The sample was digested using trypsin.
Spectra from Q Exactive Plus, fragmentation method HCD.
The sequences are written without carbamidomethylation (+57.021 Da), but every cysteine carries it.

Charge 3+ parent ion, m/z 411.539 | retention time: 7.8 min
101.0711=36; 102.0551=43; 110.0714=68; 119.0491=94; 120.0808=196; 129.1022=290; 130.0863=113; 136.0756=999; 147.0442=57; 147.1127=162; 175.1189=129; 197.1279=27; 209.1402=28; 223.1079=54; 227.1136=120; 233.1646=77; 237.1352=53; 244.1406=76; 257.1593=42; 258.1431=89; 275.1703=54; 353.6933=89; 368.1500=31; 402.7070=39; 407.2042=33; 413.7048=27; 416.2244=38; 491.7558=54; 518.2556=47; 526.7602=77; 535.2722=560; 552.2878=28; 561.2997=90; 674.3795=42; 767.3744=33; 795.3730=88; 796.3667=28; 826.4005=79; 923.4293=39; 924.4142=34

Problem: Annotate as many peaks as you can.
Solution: 147.1127 -> y1 +K, 275.1703 -> y2 +Q, 518.2556 -> y4 +NE, 826.4005 -> y7 +PPN, 413.7048 -> y7++, 491.7558 -> y8++ +R, 535.2722 -> y9++ +S, 407.2042 -> b3 +YSR, 129.1022 -> y1-H2O, 130.0863 -> y1-NH3, 257.1593 -> y2-H2O, 258.1431 -> y2-NH3, 526.7602 -> y9-NH3++, 223.1079 -> a2, 244.1406 -> internal-SR, 101.0711 -> imm. Q, 102.0551 -> imm. E, 136.0756 -> imm. Y

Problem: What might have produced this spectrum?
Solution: YSRPPNNEQK
Probability correct: 0.99

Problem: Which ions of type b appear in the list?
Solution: b3.